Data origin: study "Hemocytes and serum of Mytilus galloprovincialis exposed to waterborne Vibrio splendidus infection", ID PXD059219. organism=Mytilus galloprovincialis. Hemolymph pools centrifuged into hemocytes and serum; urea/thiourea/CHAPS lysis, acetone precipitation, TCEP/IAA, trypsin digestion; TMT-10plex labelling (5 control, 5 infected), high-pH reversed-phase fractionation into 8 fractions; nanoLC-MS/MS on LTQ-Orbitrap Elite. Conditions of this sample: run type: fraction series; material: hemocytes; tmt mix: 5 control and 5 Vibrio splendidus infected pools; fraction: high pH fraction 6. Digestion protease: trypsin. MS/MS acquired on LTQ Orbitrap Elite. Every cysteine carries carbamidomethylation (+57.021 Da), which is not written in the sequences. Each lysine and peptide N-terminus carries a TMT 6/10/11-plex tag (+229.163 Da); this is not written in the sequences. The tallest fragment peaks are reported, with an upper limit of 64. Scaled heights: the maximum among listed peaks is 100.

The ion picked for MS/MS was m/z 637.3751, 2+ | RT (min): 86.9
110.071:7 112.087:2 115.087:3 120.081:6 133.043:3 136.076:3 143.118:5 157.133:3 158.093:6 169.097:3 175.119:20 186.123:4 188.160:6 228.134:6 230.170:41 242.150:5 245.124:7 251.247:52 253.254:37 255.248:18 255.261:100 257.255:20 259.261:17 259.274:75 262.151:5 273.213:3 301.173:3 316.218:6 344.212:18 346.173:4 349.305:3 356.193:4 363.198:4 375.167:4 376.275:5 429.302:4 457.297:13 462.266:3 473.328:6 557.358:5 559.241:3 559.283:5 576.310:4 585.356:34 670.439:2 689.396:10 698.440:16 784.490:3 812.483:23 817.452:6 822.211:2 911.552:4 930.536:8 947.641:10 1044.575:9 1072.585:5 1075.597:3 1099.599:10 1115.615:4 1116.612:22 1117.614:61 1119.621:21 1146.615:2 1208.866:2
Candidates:
* NLQLNVTSR	0.99
Calculated mass: 1272.7353 Da | Backbone bonds with an ion: 8 of 8 | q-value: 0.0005 | Protein: Spectrin beta chain (MGAL_10B079156, A0A8B6DFL6) | Taxon: Mytilus galloprovincialis | Residues the ladder does not order: none
Fragment assignments: y1 = 175.119 | y2 = 262.151 | y3 = 363.198 | y4 = 462.266 | y5 = 576.310 | y6 = 689.396 | y7 = 817.452 | y8 = 930.536 | b1 = 344.212 | b2 = 457.297 | b3 = 585.356 | b4 = 698.440 | b5 = 812.483 | b6 = 911.552 | y1-NH3 = 158.093 | y2-NH3 = 245.124 | y3-NH3 = 346.173 | y5-NH3 = 559.283 | a1 = 316.218 | a2 = 429.302 | a3 = 557.358 | a5 = 784.490 | QLN internal = 356.193 | Imm-R-NH3 = 112.087 | tag ion = 230.170